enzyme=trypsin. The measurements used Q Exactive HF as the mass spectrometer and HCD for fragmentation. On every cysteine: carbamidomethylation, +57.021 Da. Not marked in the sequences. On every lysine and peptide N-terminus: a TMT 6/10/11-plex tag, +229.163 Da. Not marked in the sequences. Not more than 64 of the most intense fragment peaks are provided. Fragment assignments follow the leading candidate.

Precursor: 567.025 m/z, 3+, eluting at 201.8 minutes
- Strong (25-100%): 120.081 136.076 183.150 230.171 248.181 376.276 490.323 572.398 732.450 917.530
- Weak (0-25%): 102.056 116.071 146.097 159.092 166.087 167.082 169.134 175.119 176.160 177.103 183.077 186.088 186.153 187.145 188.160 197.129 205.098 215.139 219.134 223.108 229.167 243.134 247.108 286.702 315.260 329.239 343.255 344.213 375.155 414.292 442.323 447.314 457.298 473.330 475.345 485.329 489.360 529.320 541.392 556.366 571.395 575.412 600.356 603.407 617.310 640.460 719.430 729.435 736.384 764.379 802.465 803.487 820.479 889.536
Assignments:
102.056 → imm(E)
120.081 → imm(F)
169.134 → int(PV-CO)
186.088 → int(AN)
197.129 → int(PV)
215.139 → int(LE-CO)
230.171 → whole tag
243.134 → int(LE)
286.702 → y3 2+
315.260 → a1
343.255 → b1
376.276 → y1
475.345 → y2
490.323 → b2
572.398 → y3
575.412 → a3
603.407 → b3
732.450 → b4
803.487 → b5
889.536 → a6
917.530 → b6
Assignment: LFLEANPIPVK (prob. 0.99)
Modifications: only the fixed ones | Elemental formula: C76[13C]8H137N15[15N]2O19 | Cleavages seen: 9 of 10 | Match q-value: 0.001 | Residues whose order the peaks leave open: P7-I8